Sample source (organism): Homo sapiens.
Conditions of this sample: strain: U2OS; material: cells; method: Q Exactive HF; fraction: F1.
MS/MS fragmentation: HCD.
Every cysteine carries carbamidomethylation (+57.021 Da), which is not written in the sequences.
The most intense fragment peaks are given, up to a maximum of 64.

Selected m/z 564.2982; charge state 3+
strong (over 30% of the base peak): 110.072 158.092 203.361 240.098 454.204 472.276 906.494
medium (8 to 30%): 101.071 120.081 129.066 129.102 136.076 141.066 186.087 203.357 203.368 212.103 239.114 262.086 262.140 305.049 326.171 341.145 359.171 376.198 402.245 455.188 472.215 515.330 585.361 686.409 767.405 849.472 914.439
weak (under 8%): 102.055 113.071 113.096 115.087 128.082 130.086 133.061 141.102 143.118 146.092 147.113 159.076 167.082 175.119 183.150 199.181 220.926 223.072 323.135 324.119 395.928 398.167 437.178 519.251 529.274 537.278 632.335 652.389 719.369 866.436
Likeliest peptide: (carb)-NWKNAKGYTIPLDK (fairly high)
Elemental formula: C77H119N21O22 | Calculated monoisotopic mass: 1689.8839 Da | Error: -6.5 ppm
Interpreted peaks: y1+ = 147.113 | y2+ = 262.140 | y4+ = 472.276 | y5+ = 585.361 | y6+ = 686.409 | y7+ = 849.472 | y8+ = 906.494 | y1-H2O+ = 129.102 | y1-NH3+ = 130.086 | internal PLD = 326.171 | imm(Y) = 136.076